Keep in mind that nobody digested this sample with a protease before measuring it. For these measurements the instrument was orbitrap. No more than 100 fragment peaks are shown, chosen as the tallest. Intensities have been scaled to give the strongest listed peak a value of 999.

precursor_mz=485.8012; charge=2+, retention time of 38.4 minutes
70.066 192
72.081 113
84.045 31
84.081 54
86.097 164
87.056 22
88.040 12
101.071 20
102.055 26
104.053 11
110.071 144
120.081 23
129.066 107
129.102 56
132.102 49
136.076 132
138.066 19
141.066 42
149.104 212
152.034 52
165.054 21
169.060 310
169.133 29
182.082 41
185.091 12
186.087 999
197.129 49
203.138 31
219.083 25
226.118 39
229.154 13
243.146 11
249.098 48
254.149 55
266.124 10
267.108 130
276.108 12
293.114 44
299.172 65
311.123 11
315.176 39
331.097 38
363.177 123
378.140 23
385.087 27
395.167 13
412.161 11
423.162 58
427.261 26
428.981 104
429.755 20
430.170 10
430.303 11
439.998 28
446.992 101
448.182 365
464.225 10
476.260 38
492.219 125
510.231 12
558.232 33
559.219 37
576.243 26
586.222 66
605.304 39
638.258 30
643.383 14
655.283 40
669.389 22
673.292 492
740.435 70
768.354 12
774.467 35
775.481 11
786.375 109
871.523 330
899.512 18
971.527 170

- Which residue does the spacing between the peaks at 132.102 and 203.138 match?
  The difference is 71.036, which corresponds to alanine (A), residue mass 71.037.

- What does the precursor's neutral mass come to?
  In daltons, 969.588, from (m/z − 1.00728) × 2.

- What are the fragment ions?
  - imm(P), 70.066
- imm(V), 72.081
- imm(E-H2O), 84.045
- imm(K-NH3), 84.081
- imm(L/I), 86.097
- imm(E), 102.055
- y1, 132.102
- a2, 169.133
- b2, 197.129
- y2, 203.138
- y8-H2O++, 427.261
- y4, 430.303
- b6, 669.389
- y7, 774.467
- y8, 871.523

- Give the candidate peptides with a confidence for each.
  {"VPSEKKVAI": "98%"}

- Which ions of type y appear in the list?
  y1, y2, y4, y7 and y8.

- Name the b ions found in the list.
  b2 and b6.

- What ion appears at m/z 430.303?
  Ion: y4. m/z: 430.303. Corresponds to the last 4 residues (KVAI), charge 1+.